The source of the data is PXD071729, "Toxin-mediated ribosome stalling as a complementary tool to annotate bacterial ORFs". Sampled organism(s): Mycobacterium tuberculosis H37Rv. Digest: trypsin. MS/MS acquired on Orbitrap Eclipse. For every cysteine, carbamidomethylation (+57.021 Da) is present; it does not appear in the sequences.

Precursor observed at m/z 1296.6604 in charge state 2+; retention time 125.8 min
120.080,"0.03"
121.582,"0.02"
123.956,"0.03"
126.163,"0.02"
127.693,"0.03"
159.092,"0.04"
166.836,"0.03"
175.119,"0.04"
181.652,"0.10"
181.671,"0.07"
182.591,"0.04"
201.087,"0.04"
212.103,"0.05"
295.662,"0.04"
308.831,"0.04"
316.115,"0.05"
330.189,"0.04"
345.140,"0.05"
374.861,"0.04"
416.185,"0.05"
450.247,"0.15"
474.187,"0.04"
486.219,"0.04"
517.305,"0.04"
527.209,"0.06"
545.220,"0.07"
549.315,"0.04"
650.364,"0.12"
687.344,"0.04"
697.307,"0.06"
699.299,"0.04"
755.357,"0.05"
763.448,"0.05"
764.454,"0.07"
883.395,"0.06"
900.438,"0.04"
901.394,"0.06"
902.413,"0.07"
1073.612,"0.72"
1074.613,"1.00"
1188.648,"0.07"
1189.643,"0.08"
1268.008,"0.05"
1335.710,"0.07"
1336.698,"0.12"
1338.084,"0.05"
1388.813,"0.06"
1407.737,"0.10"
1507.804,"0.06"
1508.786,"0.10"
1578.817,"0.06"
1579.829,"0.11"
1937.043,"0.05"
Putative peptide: GATDAELGWIATAFDPNVLTVGFAR
Confidence: firm, 99%
Modified residues: none
Monoisotopic mass: 2591.3020 Da
Precursor error: +1.6 ppm
Matched intensity: 47%
Taxon: Mycobacterium tuberculosis
Labelled peaks: 120.080 is immonium F | 159.092 is immonium W | 175.119 is y(1) | 201.087 is int(AE) | 212.103 is b(3)-H2O | 316.115 is int(DAE) | 345.140 is b(4) | 416.185 is b(5) | 450.247 is y(4) | 527.209 is b(6)-H2O | 545.220 is b(6) | 549.315 is y(5) | 650.364 is y(6) | 697.307 is b(8)-H2O | 763.448 is y(7) | 883.395 is b(9)-H2O | 901.394 is b(9) | 1073.612 is y(10) | 1188.648 is y(11) | 1189.643 is y(11) 13C | 1335.710 is y(12) | 1507.804 is y(14) | 1578.817 is y(15) | 1579.829 is y(15) 13C